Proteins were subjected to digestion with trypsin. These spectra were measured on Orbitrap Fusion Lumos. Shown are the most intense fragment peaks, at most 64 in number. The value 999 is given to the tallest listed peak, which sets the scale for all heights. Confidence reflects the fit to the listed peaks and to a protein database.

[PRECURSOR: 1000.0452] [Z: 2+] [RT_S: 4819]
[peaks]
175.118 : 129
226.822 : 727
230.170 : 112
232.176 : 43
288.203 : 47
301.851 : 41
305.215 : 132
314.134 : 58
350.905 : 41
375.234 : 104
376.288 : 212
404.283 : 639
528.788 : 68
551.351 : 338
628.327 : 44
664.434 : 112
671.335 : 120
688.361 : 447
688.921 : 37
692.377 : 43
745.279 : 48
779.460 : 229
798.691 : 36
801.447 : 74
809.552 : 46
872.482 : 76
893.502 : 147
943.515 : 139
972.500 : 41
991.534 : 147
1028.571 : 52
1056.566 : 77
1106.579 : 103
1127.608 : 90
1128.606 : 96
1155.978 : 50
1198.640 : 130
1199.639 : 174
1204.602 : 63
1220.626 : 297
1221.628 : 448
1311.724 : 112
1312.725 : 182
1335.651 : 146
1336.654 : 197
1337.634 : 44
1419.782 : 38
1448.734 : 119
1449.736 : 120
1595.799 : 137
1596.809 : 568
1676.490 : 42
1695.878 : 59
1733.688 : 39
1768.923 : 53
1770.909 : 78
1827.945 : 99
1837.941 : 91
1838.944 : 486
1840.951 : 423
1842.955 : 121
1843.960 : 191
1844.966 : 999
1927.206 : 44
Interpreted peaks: y1 = 175.118 | y2 = 288.203 | y3 = 375.234 | y6 = 688.361 | y7 = 801.447 | y8 = 872.482 | y9 = 943.515 | y10 = 1106.579 | y11 = 1220.626 | y12 = 1335.651 | y13 = 1448.734 | y14 = 1595.799 | b1 = 404.283 | b2 = 551.351 | b3 = 664.434 | b4 = 779.460 | b5 = 893.502 | b6 = 1056.566 | b7 = 1127.608 | b8 = 1198.640 | b9 = 1311.724 | y6-NH3 = 671.335 | a1 = 376.288 | a6 = 1028.571 | precursor-NH3^2 = 991.534 | internal-PSE = 314.134 | cleaved tag = 305.215 | b7 iso1 = 1128.606 | b8 iso1 = 1199.639 | y12 iso1 = 1336.654 | y13 iso1 = 1449.736
Best match: [TMTpro]-VFIDNYAAIPSESIR
Posterior probability: 99%
Also possible: none in contention
Formula: C85[13C]7H144N20[15N]2O27
Monoisotopic mass: 1998.0747 Da
Mass error: +0.6 ppm
Bond coverage: 12 of 14
Observed mass: 1998.076 Da